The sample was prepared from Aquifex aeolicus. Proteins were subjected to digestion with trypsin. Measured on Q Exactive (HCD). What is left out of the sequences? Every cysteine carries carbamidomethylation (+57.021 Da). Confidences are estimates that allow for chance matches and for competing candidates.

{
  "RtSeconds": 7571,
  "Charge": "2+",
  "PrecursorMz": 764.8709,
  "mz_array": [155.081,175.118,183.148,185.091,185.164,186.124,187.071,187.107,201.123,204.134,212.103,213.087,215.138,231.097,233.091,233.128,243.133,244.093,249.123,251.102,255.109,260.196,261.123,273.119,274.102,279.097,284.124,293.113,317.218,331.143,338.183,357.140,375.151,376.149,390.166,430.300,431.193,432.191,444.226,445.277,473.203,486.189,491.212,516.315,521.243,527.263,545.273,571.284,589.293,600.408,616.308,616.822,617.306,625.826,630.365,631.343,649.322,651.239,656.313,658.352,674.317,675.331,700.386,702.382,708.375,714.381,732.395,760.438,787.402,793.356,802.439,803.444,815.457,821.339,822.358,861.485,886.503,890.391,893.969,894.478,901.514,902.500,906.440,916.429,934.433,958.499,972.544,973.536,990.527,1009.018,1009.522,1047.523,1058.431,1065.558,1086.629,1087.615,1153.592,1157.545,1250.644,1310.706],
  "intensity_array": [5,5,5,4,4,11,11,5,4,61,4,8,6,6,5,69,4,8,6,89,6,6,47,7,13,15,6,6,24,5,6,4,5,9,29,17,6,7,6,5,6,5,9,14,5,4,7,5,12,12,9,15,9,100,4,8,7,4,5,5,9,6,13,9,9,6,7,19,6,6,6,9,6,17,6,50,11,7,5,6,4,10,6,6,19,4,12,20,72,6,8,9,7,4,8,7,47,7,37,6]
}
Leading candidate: DYPYETCGLLIGK
Confidence in the match: very strong
Formula: C69H105N15O22S
Monoisotopic mass: 1527.7279 Da
Intensity explained: 59%
Backbone bonds with an ion: 9 of 12
Organism: Aquifex aeolicus
Measured neutral mass: 1527.727 Da
Explained peaks: y2-H2O = 186.124, y2-NH3 = 187.107, y2 = 204.134, ET-H2O internal = 213.087, ET internal = 231.097, YP-CO internal = 233.128, a2 = 251.102, YP internal = 261.123, b2 = 279.097, YE internal = 293.113, y3 = 317.218, CGL internal = 331.143, b3 = 376.149, PYE internal = 390.166, y4 = 430.300, TCGL internal = 432.191, CGLL internal = 444.226, PYET internal = 491.212, y6 = 600.408, y11-H2O++ = 616.822, y11++ = 625.826, y7 = 760.438, y8 = 861.485, y9 = 990.527, y10 = 1153.592, y11 = 1250.644
Probable co-eluting peptide: SGETEDTFISHLAVATNAGQIK (3+, m/z 763.72): y2 = 260.196, b3 = 274.102, b4 = 375.151, y4 = 445.277, y5 = 516.315, y8 = 802.439, y9 = 901.514, y10 = 972.544